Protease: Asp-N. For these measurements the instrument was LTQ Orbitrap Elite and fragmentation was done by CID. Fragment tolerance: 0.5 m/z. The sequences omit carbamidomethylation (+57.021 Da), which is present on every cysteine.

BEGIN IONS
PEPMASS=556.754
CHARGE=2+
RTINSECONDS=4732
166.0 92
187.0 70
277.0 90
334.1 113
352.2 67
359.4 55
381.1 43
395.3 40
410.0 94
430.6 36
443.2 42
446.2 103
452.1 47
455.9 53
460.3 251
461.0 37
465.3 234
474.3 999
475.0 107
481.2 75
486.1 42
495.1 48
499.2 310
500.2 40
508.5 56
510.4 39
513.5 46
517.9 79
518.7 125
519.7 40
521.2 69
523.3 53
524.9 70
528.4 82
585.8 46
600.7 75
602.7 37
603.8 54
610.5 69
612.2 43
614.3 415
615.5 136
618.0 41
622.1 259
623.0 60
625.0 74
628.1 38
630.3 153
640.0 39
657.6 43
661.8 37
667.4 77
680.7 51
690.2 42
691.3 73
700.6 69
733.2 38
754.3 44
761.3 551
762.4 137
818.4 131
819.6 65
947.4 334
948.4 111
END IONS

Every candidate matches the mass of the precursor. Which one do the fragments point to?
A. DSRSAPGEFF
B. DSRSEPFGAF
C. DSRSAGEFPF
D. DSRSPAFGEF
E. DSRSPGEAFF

Choose D, DSRSPAFGEF. b and y ions matched to peaks: 10 for A, 11 for B, 11 for C, 15 for D and 11 for E.

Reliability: firm
Peak labels:
y1	166.0
y3	352.2
y4	499.2
y6	667.4
y7	754.3
b4	446.2
b6	614.3
b7	761.3
b8	818.4
b9	947.4
b9++	474.3
y2-H2O	277.0
y3-H2O	334.1
y4-H2O	481.2
y4 isotope	500.2
b6 isotope	615.5
b7 isotope	762.4
b8 isotope	819.6
b9 isotope	948.4